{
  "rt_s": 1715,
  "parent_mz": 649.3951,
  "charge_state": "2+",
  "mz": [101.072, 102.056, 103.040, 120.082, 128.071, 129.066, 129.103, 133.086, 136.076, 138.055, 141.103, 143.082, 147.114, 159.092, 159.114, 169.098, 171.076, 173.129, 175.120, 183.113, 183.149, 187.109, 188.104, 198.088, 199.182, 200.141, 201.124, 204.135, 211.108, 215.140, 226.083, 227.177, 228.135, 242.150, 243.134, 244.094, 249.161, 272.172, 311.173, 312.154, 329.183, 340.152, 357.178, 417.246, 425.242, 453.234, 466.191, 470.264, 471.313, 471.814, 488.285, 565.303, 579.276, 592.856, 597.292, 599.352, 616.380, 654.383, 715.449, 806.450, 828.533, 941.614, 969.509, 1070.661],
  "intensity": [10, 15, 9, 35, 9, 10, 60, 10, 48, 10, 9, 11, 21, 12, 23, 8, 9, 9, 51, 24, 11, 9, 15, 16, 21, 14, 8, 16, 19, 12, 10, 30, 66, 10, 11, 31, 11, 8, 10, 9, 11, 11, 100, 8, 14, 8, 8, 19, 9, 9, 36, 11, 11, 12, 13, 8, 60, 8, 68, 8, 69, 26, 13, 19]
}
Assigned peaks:
175.120 → y1 +R
417.246 → y3 +LE
488.285 → y4 +A
616.380 → y5 +K
715.449 → y6 +V
828.533 → y7 +L
941.614 → y8 +L
471.313 → y8²⁺
1070.661 → y9 +E
592.856 → y10²⁺ +N
228.135 → b2 +LN
357.178 → b3 +E
470.264 → b4 +L
599.352 → y5-NH3
211.108 → b2-NH3
340.152 → b3-NH3
453.234 → b4-NH3
200.141 → a2
329.183 → a3
199.182 → int. LL-CO
215.140 → int. EL-CO
226.083 → int. NE-H2O
227.177 → int. LL
243.134 → int. EL
244.094 → int. NE
102.056 → immonium E
471.814 → y8²⁺ 13C
Possible identities:
- LNELLVKALER [confident]
PTMs: none
Formula: C58H104N16O17
Precursor error: -0.7 ppm
Bond coverage: 9 of 10
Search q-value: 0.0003
Measured neutral mass: 1296.776 Da
Order not shown by the fragments: L9-E10

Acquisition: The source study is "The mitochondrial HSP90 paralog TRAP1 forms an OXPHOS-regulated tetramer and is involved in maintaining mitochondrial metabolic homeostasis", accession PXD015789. In terms of species, the sample is from Homo sapiens. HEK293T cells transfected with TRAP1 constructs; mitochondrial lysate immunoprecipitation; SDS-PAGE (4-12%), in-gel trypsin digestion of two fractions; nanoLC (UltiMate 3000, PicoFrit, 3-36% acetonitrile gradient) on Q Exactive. Proteolysis: trypsin. Acquisition details: instrument Q Exactive, fragmentation HCD.